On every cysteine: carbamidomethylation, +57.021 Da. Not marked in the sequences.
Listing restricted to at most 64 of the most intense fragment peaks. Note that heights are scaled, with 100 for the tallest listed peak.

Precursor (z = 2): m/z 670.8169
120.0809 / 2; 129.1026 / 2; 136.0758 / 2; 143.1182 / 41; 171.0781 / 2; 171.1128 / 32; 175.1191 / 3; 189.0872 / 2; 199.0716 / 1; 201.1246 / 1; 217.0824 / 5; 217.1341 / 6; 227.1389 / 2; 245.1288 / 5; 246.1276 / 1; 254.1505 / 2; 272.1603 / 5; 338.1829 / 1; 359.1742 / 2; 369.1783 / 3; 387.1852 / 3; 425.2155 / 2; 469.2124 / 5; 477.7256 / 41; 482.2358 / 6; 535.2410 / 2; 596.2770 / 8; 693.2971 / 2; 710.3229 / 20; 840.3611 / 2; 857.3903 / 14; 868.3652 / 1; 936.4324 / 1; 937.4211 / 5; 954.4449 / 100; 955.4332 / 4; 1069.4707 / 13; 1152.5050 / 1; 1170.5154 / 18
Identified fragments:
y1 +R: 175.1191
y2 +Y: 338.1829
y3 +S: 425.2155
y4 +G: 482.2358
y5 +N: 596.2770
y6 +N: 710.3229
y7 +F: 857.3903
y8 +P: 954.4449
y8^2: 477.7256
y9 +D: 1069.4707
y9^2: 535.2410
y10 +T: 1170.5154
b2 +AV: 171.1128
b3 +T: 272.1603
b4 +D: 387.1852
y6-NH3: 693.2971
y7-NH3: 840.3611
y8-H2O: 936.4324
y8-NH3: 937.4211
y8-NH3^2: 469.2124
y10-H2O: 1152.5050
b3-H2O: 254.1505
b4-H2O: 369.1783
a2: 143.1182
internal TD-CO: 189.0872
internal TD-H2O: 199.0716
internal VT: 201.1246
internal TD: 217.0824
internal PF-CO: 217.1341
internal PF: 245.1288
internal PFN: 359.1742
imm(F): 120.0809
imm(Y): 136.0758
Rank 1: AVTDPFNNGSYR (near certain)
Modifications: none | Calculated monoisotopic mass: 1339.6157 Da | Intensity explained: 97% | Backbone bonds with an ion: 10 of 11 | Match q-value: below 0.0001 | Precursor neutral mass: 1339.619 Da | Order taken from the database: A1-V2

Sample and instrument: This sample is of Sordaria macrospora origin. Conditions of this sample: strain: R19027 (wild type); genotype: wild type; genome: PRJNA391581; material: mycelium; time: 7 days; medium: BMM liquid medium; method: trypsin digestion, pH 8. Proteins were subjected to digestion with trypsin.